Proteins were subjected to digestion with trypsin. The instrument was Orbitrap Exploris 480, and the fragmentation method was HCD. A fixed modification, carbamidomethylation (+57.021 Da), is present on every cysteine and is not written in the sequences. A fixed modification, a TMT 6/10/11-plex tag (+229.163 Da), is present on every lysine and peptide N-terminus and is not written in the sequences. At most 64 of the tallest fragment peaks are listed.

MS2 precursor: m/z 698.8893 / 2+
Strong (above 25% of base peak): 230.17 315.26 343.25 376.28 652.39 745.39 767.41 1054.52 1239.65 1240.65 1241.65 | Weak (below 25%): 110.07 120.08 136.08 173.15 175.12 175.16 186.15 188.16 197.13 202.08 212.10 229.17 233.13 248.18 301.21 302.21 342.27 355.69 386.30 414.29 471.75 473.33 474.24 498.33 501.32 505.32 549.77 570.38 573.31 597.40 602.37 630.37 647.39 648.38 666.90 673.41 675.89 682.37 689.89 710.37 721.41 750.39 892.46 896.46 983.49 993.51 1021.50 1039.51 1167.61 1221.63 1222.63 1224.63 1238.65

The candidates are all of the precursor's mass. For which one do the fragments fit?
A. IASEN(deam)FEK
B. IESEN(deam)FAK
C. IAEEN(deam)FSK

A, sequence IASEN(deam)FEK.

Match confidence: 0.99
Annotation: 120.08 is imm F, 230.17 is tag ion, 315.26 is a(1), 343.25 is b(1), 376.28 is y(1), 386.30 is a(2), 414.29 is b(2), 473.33 is a(3), 501.32 is b(3), 505.32 is y(2), 602.37 is a(4), 630.37 is b(4), 652.39 is y(3), 689.89 is precursor-H2O 2+, 745.39 is b(5), 750.39 is y(4)-NH3, 767.41 is y(4), 892.46 is b(6), 896.46 is y(5), 983.49 is y(6), 993.51 is a(7), 1021.50 is b(7), 1054.52 is y(7)